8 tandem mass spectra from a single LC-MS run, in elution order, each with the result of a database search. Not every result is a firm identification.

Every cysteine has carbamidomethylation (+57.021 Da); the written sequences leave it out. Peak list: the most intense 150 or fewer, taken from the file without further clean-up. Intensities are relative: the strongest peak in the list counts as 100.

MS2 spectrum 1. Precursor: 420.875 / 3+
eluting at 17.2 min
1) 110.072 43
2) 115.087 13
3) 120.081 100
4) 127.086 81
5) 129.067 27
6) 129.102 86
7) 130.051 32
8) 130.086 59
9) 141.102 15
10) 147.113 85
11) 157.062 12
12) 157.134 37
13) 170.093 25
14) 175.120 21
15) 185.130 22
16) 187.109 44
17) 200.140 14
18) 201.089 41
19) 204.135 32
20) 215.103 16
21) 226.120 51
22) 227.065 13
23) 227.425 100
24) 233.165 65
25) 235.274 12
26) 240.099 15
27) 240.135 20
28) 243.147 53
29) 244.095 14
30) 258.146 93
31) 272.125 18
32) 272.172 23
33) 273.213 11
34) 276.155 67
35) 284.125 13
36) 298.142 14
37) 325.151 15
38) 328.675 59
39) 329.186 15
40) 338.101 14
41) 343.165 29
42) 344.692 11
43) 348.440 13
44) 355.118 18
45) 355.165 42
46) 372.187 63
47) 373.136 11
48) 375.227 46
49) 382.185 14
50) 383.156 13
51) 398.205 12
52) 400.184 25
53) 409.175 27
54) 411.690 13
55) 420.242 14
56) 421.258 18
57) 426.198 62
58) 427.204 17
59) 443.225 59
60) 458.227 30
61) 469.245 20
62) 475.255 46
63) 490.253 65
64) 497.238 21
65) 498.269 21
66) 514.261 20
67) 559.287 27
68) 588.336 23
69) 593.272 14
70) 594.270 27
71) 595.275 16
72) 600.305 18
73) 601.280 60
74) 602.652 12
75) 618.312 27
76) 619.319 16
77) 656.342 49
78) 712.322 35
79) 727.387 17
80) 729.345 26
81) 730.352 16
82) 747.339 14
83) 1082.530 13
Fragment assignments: 147.11 y1 +K, 276.16 y2 +E, 375.23 y3 +V, 490.25 y4 +D, 618.31 y5 +Q, 747.34 y6 +E, 243.15 b2 +[+43.0058]-AK, 372.19 b3 +E, 443.23 b4 +A, 514.26 b5 +A, 129.10 y1-H2O, 130.09 y1-NH3, 258.15 y2-H2O, 600.31 y5-H2O, 601.28 y5-NH3, 729.35 y6-H2O, 226.12 b2-NH3, 355.17 b3-NH3, 426.20 b4-NH3, 497.24 b5-NH3, 272.13 internal EAA, 373.14 internal EQD, 400.18 internal AAEQ, 427.20 b4-NH3 iso1, 619.32 y5 iso1, 730.35 y6-H2O iso1
Proposed sequence: [+43.0058]-AKEAAEQDVEK
Match confidence: low
Competing matches: AK[+43.0058]EAAEQDVEK (low)
Localization is not certain.
Protein match: Large ribosomal subunit protein eL13 (RPL13, P26373); Observed mass: 1259.603 Da

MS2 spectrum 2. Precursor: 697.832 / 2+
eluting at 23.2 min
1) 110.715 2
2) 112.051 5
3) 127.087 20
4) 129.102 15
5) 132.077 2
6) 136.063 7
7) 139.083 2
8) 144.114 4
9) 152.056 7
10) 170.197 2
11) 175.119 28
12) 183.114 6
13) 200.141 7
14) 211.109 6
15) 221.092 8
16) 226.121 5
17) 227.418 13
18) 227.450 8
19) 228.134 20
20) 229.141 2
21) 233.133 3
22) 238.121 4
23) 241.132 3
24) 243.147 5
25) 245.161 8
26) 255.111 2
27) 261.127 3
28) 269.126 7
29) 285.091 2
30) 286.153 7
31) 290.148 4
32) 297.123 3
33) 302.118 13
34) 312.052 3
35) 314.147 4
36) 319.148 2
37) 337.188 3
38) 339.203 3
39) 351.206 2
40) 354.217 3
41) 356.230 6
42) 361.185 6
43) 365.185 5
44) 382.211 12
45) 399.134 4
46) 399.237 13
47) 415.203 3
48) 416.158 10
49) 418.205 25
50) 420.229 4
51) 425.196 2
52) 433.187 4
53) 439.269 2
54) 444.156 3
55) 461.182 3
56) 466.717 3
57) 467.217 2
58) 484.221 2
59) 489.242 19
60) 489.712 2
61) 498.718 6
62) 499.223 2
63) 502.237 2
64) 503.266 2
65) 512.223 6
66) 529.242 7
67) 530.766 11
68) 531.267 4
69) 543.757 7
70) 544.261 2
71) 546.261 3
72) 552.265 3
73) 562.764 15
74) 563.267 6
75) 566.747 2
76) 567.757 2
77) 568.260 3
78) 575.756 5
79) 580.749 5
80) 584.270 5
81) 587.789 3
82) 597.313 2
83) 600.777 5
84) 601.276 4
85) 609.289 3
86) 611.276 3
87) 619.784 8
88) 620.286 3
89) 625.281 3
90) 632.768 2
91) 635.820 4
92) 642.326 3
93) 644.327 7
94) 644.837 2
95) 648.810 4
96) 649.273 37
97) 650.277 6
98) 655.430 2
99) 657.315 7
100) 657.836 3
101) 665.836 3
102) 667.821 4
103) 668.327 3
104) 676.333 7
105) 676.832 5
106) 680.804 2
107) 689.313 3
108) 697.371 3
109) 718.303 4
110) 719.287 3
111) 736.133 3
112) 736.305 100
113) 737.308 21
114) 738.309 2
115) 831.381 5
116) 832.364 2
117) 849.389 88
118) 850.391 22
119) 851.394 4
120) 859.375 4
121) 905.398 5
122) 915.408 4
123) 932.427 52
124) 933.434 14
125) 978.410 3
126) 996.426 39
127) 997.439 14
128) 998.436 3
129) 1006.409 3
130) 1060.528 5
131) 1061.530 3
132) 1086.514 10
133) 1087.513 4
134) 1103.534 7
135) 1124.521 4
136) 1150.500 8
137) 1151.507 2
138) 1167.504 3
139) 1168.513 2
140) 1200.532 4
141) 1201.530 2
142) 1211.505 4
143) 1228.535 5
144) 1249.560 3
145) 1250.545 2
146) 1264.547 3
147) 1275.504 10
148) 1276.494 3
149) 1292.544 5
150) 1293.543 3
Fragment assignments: 175.12 y1 +R, 290.15 y2 +D, 361.19 y3 +A, 418.21 y4 +G, 489.24 y5 +A, 649.27 y6 +C, 736.31 y7 +S, 849.39 y8 +L, 425.20 y8++, 996.43 y9 +M[+15.9949], 498.72 y9++, 584.27 y10++ +K[+43.0058], 228.13 b2 +IN, 399.24 b3 +K[+43.0058], 718.30 y7-H2O, 719.29 y7-NH3, 831.38 y8-H2O, 832.36 y8-NH3, 932.43 y9-CH4SO, 978.41 y9-H2O, 466.72 y9-CH4SO++, 489.71 y9-H2O++, 1103.53 y10-CH4SO, 1150.50 y10-NH3, 552.27 y10-CH4SO++, 575.76 y10-NH3++, 1264.55 y11-NH3, 632.77 y11-NH3++, 211.11 b2-NH3, 382.21 b3-NH3, 529.24 b4-NH3, 642.33 b5-NH3, 365.19 b6-NH3++, 200.14 a2, 665.84 precursor-CH4SO++, 689.31 precursor-NH3++, 233.13 internal M[+15.9949]L-CO, 261.13 internal M[+15.9949]L, 286.15 internal NK[+43.0058], 433.19 internal NK[+43.0058]M[+15.9949], 467.22 y9-CH4SO++ iso1, 499.22 y9++ iso1, 650.28 y6 iso1, 737.31 y7 iso1, 738.31 y7 iso2, 850.39 y8 iso1, 851.39 y8 iso2, 933.43 y9-CH4SO iso1, 1151.51 y10-NH3 iso1
Proposed sequence: INK[+43.0058]M[+15.9949]LSCAGADR
Match confidence: high
Competing matches: none found
Mods: carbamylation on K3 and oxidation on M4; Explained intensity: 57%; Observed mass: 1393.649 Da

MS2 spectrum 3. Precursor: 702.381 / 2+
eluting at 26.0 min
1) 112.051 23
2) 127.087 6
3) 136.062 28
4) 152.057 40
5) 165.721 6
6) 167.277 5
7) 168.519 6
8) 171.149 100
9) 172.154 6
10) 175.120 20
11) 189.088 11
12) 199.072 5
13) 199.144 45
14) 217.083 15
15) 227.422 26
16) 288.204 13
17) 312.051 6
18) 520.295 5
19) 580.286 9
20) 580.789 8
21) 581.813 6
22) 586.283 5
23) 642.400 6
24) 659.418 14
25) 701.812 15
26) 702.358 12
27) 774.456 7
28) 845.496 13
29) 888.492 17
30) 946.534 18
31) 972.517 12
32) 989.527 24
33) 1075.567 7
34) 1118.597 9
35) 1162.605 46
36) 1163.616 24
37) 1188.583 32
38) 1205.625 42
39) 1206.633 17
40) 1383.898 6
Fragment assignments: 175.12 y1 +R, 288.20 y2 +L, 659.42 y5 +TK[+43.0058]V, 774.46 y6 +D, 888.49 y7 +N, 989.53 y8 +T, 1118.60 y9 +E, 1205.63 y10 +S, 199.14 b2 +VV, 642.40 y5-NH3, 972.52 y8-NH3, 1188.58 y10-NH3, 171.15 a2, 189.09 internal SE-CO, 199.07 internal SE-H2O, 217.08 internal SE, 172.15 a2 iso1, 1206.63 y10 iso1
Proposed sequence: VVSETNDTK[+43.0058]VLR
Match confidence: high
Competing matches: none found
Mods: carbamylation on K9; Explained intensity: 55%; Protein match: Keratin, type I cytoskeletal 18 (KRT18, P05783); Observed mass: 1402.747 Da

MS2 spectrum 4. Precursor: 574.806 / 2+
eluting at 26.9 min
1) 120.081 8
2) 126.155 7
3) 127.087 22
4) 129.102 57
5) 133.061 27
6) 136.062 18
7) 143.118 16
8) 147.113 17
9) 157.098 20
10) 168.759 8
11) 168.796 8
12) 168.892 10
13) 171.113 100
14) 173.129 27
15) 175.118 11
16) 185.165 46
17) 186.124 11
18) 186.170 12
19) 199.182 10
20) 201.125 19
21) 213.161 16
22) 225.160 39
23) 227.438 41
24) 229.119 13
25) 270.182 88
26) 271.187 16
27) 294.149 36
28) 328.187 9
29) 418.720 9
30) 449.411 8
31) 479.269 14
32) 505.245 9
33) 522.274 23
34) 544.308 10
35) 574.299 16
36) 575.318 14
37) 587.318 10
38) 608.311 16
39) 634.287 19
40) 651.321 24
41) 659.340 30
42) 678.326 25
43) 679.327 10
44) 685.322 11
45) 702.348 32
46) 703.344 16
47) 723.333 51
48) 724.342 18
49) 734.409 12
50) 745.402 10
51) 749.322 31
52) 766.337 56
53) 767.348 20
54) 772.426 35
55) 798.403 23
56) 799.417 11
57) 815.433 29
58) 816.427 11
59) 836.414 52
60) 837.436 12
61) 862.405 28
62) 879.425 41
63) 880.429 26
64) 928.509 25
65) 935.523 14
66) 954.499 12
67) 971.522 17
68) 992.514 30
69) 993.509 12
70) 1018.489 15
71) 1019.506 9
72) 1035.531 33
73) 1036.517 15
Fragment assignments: 147.11 y1 +K, 294.15 y2 +M[+15.9949], 522.27 y4 +GK[+43.0058], 766.34 y6 +DE, 879.43 y7 +L, 171.11 b2 +IG, 270.18 b3 +V, 129.10 y1-H2O, 505.25 y4-NH3, 587.32 y5-CH4SO, 634.29 y5-NH3, 702.35 y6-CH4SO, 815.43 y7-CH4SO, 862.41 y7-NH3, 971.52 y9-CH4SO, 1018.49 y9-NH3, 143.12 a2, 328.19 internal VLD, 271.19 b3 iso1, 703.34 y6-CH4SO iso1, 880.43 y7 iso1
Proposed sequence: IGVLDEGK[+43.0058]M[+15.9949]K
Match confidence: high
Competing matches: none found
Mods: carbamylation on K8 and oxidation on M9; Explained intensity: 40%; Protein match: Small ribosomal subunit protein uS4 (RPS9, P46781); Observed mass: 1147.597 Da

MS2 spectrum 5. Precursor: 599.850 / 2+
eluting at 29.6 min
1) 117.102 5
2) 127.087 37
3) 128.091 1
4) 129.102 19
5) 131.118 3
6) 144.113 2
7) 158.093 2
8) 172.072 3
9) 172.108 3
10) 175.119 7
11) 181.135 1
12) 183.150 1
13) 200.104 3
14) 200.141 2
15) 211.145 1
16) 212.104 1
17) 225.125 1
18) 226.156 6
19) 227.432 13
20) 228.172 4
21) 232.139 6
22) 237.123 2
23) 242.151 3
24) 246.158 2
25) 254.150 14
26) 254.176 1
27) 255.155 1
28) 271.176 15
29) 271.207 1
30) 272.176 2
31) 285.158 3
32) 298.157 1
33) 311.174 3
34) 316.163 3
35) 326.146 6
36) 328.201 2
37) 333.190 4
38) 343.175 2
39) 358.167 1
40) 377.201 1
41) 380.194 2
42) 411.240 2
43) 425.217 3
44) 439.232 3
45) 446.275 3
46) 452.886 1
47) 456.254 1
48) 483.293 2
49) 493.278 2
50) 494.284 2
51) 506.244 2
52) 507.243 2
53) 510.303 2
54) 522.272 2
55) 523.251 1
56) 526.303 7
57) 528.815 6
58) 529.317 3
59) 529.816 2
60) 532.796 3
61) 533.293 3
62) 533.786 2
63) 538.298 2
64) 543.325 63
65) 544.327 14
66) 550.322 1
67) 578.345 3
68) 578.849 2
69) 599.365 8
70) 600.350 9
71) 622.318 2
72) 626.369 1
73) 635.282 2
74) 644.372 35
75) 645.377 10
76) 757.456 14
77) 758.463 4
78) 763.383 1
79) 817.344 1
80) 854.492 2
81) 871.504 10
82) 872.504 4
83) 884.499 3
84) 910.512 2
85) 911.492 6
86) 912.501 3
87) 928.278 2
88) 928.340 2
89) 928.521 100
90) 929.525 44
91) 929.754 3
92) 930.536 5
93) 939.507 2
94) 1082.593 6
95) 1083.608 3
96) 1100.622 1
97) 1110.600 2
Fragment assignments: 175.12 y1 +R, 232.14 y2 +G, 333.19 y3 +T, 446.28 y4 +L, 543.33 y5 +P, 644.37 y6 +T, 757.46 y7 +L, 871.50 y8 +N, 928.52 y9 +G, 550.32 y10++ +K[+43.0058], 271.18 b2 +VK[+43.0058], 328.20 b3 +G, 158.09 y1-NH3, 316.16 y3-NH3, 526.30 y5-NH3, 626.37 y6-H2O, 910.51 y9-H2O, 911.49 y9-NH3, 456.25 y9-NH3++, 1082.59 y10-NH3, 254.15 b2-NH3, 311.17 b3-NH3, 425.22 b4-NH3, 538.30 b5-NH3, 172.07 internal GN, 183.15 internal PL-CO, 211.15 internal PL, 285.16 internal GNL, 343.18 internal K[+43.0058]GN, 255.16 b2-NH3 iso1, 544.33 y5 iso1, 645.38 y6 iso1, 758.46 y7 iso1, 872.50 y8 iso1, 912.50 y9-NH3 iso1, 929.53 y9 iso1, 930.54 y9 iso2
Proposed sequence: VK[+43.0058]GNLTPLTGR
Match confidence: high
Competing matches: none found
Mods: carbamylation on K2; Explained intensity: 66%; Protein match: Surfeit locus protein 6 (SURF6, O75683); Observed mass: 1197.685 Da

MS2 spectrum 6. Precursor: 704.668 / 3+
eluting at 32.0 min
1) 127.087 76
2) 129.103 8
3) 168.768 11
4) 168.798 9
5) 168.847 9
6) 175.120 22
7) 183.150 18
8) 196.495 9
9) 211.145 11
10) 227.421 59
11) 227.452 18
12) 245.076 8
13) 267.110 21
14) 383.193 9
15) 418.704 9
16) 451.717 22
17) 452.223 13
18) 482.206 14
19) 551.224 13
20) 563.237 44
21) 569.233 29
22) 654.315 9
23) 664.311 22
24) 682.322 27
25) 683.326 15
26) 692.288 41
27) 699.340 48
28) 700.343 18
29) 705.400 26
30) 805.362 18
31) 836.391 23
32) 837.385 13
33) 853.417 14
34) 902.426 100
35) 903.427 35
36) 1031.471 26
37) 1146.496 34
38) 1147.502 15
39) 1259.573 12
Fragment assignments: 175.12 y1 +R, 654.32 y10++, 563.24 b5, 692.29 b6 +E, 805.36 b7 +I, 902.43 b8 +P, 1031.47 b9 +E, 903.43 b8 iso1
Proposed sequence: FTADQEIPETDWEVYLR
Match confidence: very low
Competing matches: none found
Observed mass: 2110.982 Da

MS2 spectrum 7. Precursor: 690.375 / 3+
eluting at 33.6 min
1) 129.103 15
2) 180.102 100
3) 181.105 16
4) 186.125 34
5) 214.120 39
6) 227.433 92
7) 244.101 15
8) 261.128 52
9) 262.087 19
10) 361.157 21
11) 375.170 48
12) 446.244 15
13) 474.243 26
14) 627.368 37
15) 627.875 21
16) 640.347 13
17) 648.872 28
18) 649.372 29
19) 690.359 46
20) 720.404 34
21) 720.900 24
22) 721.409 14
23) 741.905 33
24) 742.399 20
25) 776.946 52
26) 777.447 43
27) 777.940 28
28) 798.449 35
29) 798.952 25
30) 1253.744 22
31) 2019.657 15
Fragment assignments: none made
Proposed sequence: no reliable match
Observed mass: 2068.103 Da

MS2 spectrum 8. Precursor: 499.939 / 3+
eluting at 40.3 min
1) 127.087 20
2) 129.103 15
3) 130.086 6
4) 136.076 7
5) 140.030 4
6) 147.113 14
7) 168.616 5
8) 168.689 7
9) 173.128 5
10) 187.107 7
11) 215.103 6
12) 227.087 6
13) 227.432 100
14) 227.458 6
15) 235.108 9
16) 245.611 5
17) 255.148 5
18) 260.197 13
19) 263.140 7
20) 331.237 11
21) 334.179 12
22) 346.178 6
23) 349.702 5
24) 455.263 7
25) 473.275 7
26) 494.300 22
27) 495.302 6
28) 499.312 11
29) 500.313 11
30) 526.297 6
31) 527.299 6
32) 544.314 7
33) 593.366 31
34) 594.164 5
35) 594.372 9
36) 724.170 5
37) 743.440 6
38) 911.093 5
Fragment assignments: 147.11 y1 +K, 260.20 y2 +L, 331.24 y3 +A, 494.30 y4 +Y, 593.37 y5 +V, 473.28 b4, 544.31 b5 +A, 346.18 b6++ +M[+15.9949], 129.10 y1-H2O, 130.09 y1-NH3, 255.15 b2-H2O, 455.26 b4-H2O, 526.30 b5-H2O, 334.18 internal VYA, 136.08 imm(Y), 495.30 y4 iso1, 594.37 y5 iso1
Proposed sequence: K[+43.0058]TVTAM[+15.9949]DVVYALK
Match confidence: low
Competing matches: [+43.0058]-KTVTAM[+15.9949]DVVYALK (very low)
Localization is not certain.
Protein match: Histone H4 (H4C1, P62805); Observed mass: 1496.795 Da

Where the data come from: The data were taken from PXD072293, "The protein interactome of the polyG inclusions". The biological material was derived from Homo sapiens. Sample details: strain: HEK293T; material: cells; genotype: nuclear polyG-EGFP overexpression; treatment: transfection with polyG-EGFP plasmid; time: 48 hours post transfection; extract: purified sarcosyl-insoluble inclusion fraction. Digested with trypsin. Measured on timsTOF Pro (HCD).